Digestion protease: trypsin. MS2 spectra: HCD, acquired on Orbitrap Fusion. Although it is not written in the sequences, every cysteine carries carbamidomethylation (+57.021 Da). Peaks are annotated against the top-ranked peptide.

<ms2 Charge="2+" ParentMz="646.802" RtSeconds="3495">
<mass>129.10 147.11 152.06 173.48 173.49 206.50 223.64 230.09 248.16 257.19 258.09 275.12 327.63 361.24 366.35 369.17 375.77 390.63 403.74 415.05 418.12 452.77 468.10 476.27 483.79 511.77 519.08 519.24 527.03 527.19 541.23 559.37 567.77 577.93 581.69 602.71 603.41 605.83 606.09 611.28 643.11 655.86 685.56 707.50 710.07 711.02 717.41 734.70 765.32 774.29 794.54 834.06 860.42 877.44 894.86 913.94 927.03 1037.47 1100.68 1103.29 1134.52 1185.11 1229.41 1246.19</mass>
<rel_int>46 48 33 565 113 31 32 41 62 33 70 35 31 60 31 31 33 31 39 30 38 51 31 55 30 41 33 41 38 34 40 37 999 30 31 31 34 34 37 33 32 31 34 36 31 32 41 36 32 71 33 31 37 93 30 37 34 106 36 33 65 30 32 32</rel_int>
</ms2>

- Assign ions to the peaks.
  129.10 y1-H2O, 147.11 y1, 230.09 int. PC-CO, 248.16 y2, 258.09 int. PC, 361.24 y3, 418.12 int. PCC, 476.27 y4, 519.24 y8++, 567.77 y9++, 611.28 y10++, 717.41 y6, 774.29 int. PCCLQD, 860.42 y7-NH3, 877.44 y7, 1037.47 y8, 1134.52 y9

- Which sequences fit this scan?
  ASPCCLQDLTK, probability 99%

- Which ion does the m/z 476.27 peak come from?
  mz=476.27; ion=y4; description=the last 4 residues (DLTK), charge 1+

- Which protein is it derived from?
  Pherophorin domain-containing protein (CHLRE_02g095095v5, A0A2K3E1Q2), residues 873 to 883.

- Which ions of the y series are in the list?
  y1, y2, y3, y4, y6, y7, y8, y9 and y10.

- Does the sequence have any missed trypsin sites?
  No.